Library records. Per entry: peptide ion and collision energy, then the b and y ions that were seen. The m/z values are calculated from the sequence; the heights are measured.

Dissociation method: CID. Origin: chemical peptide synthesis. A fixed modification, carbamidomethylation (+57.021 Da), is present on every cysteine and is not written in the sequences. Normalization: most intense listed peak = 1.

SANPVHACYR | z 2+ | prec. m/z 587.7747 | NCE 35
175.119=0.010 y1,273.119=0.060 b3,303.653=0.010 b6(2+),338.182=0.020 y2,339.172=0.020 b7(2+),353.658=0.170 y5(2+),
370.172=0.050 b4,403.192=0.060 y6(2+),451.719=1.000 y7(2+),469.241=0.090 b5,498.213=0.150 y3,500.719=0.030 b9(2+),
508.740=0.670 y8(2+),544.259=0.090 y9(2+),569.250=0.550 y4,606.299=0.110 b6,677.337=0.090 b7,706.309=0.600 y5,
805.377=0.100 y6,837.367=0.030 b8,902.430=0.640 y7,1000.431=0.060 b9,1016.473=0.040 y8

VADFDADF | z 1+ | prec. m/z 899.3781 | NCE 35
286.140=0.020 b3,433.208=0.070 b4,467.177=0.020 y4,548.235=0.240 b5,614.246=0.060 y5,619.272=0.340 b6,
729.273=0.080 y6,734.299=1.000 b7,800.310=0.020 y7

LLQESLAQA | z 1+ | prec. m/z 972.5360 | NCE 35
355.234=0.020 b3,484.277=0.050 b4,489.267=0.020 y5,571.309=0.080 b5,618.309=0.030 y6,684.393=0.380 b6,
746.368=0.070 y7,755.430=0.730 b7,883.488=1.000 b8

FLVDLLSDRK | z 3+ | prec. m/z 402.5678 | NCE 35
261.160=0.140 b2,303.214=0.020 y2,309.682=0.010 y5(2+),360.228=0.020 b3,366.224=0.090 y6(2+),423.738=0.090 y7(2+),
473.272=1.000 y8(2+),505.273=0.020 y4,529.814=0.140 y9(2+),588.339=0.010 b5

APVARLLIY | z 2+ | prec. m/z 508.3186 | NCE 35
169.097=0.040 b2,182.081=0.330 y1,268.166=0.050 b3,295.165=0.420 y2,304.698=0.020 b6(2+),339.203=0.020 b4,
361.240=0.190 b7(2+),408.249=0.040 y3,417.782=0.780 b8(2+),424.274=0.110 y7(2+),472.800=0.400 y8(2+),495.304=0.110 b5,
521.333=0.020 y4,608.388=0.210 b6,677.434=0.080 y5,721.472=0.990 b7,748.472=0.200 y6,834.556=1.000 b8,
847.540=0.190 y7

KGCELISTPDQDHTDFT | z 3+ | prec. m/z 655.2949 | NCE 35
267.134=0.030 y2,351.186=0.020 b6(2+),394.702=0.020 b7(2+),445.226=0.010 b8(2+),483.209=0.010 y4,538.220=0.200 y9(2+),
588.281=0.090 b5,615.295=0.060 b11(2+),620.267=0.020 y5,632.260=0.090 y11(2+),688.802=0.020 y12(2+),701.365=0.100 b6,
735.294=0.010 y6,741.338=0.060 b13(2+),788.397=0.050 b7,791.862=0.020 b14(2+),849.375=0.310 b15(2+),889.445=0.200 b8,
922.910=1.000 b16(2+),1075.433=0.090 y9

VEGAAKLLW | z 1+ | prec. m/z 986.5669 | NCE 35
357.177=0.010 b4,428.214=0.060 b5,556.309=0.120 b6,559.360=0.060 y4,630.397=0.040 y5,669.393=0.520 b7,
701.434=0.010 y6,758.456=0.110 y7,782.477=1.000 b8

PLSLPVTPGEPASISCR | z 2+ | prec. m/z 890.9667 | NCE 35
298.176=0.090 b3,411.260=0.100 b4,422.182=0.050 y3,508.313=0.030 b5,535.266=0.020 y4,537.256=0.020 y10(2+),
587.780=0.030 y11(2+),607.381=0.040 b6,622.298=0.030 y5,685.840=0.110 y13(2+),708.429=0.130 b7,742.382=0.050 y14(2+),
790.388=0.300 y7,919.430=0.020 y8,976.452=0.040 y9,991.546=0.100 b10,1073.504=1.000 y10,1159.636=0.020 b12,
1174.552=0.320 y11,1273.620=0.050 y12,1359.752=0.020 b14,1370.673=0.870 y13,1483.757=0.020 y14,1570.789=0.020 y15

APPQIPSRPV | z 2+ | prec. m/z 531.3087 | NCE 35
169.097=0.090 b2,215.139=0.030 y2,266.150=0.020 b3,371.240=0.020 y3,394.208=0.110 b4,424.243=0.040 b8(2+),
447.264=1.000 y8(2+),458.272=0.030 y4,472.769=0.130 b9(2+),495.790=0.840 y9(2+),507.293=0.710 b5,555.325=0.910 y5,
604.345=0.020 b6,668.409=0.190 y6,796.468=0.050 y7,847.478=0.040 b8,893.520=0.780 y8

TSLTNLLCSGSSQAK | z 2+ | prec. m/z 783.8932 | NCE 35
302.171=0.020 b3,346.208=0.030 y3,403.219=0.050 b4,433.241=0.140 y4,517.262=0.050 b5,520.273=0.120 y5,
525.766=0.020 y10(2+),577.294=0.280 y6,582.788=0.020 y11(2+),630.346=0.210 b6,633.311=0.090 y12(2+),664.326=0.480 y7,
689.853=0.160 y13(2+),733.369=0.060 y14(2+),743.430=0.220 b7,824.357=1.000 y8,903.460=0.090 b8,937.441=0.890 y9,
990.492=0.080 b9,1047.514=0.060 b10,1050.525=0.210 y10,1134.546=0.070 b11,1164.568=0.260 y11,1221.578=0.040 b12,
1265.615=0.130 y12,1349.637=0.060 b13,1378.699=0.010 y13,1420.674=0.110 b14

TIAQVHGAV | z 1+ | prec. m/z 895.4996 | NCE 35
286.176=0.030 b3,383.204=0.360 y4,414.235=0.020 b4,482.272=0.090 y5,513.303=0.040 b5,610.331=0.060 y6,
650.362=0.440 b6,681.368=0.270 y7,707.383=0.430 b7,778.421=1.000 b8

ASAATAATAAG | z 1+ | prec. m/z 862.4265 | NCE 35
461.235=0.014 y6,473.235=0.043 b6,544.273=0.087 b7,562.283=0.014 y7,645.320=0.145 b8,716.357=0.667 b9,
787.394=1.000 b10

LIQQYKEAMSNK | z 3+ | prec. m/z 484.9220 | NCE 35
227.175=0.130 b2,348.188=0.030 y3,355.234=0.030 b3,387.729=0.030 b6(2+),404.205=0.050 y7(2+),452.250=0.030 b7(2+),
479.228=0.060 y4,549.766=0.070 y9(2+),550.265=0.090 y5,596.805=0.020 b10(2+),613.795=1.000 y10(2+),646.356=0.030 b5,
670.337=0.200 y11(2+),679.308=0.070 y6

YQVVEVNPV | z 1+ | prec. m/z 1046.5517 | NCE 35
292.129=0.010 b2,329.182=0.020 y3,391.198=0.080 b3,428.250=0.010 y4,490.266=0.080 b4,557.293=0.050 y5,
619.309=0.250 b5,656.361=0.060 y6,718.377=0.600 b6,755.430=0.020 y7,832.420=1.000 b7,929.473=0.080 b8